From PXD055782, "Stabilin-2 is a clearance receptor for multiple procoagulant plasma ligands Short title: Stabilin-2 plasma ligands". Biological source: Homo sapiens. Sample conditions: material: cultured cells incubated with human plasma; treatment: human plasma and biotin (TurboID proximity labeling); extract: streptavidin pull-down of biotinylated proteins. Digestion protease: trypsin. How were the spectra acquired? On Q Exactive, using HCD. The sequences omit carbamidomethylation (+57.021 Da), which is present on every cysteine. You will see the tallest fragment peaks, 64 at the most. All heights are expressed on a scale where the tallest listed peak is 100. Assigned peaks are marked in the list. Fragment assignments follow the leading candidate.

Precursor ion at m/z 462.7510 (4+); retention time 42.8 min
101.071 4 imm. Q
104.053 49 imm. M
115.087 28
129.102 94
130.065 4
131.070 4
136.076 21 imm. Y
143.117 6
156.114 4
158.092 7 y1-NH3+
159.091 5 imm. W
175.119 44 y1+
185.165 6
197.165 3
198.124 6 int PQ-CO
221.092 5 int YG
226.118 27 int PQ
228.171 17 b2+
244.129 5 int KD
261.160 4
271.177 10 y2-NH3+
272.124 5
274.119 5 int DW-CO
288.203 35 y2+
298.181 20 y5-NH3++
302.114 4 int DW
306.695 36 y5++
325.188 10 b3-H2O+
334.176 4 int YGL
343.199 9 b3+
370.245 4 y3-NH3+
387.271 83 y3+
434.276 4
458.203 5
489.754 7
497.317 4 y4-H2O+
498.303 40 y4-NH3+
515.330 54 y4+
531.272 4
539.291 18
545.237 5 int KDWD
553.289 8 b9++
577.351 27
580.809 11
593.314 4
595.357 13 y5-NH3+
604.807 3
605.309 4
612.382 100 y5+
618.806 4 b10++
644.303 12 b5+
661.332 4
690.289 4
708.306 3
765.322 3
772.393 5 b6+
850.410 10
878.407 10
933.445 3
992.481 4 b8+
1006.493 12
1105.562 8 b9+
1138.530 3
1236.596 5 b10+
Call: VKDWDKYGLMPQVLR
Confidence: 0.98
Mods: none | Chemical formula: C85H134N22O22S | Monoisotopic mass: 1846.9764 Da | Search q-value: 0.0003 | Source protein: Stabilin-2 (STAB2, Q8WWQ8) | Species: Homo sapiens | Measured neutral mass: 1846.975 Da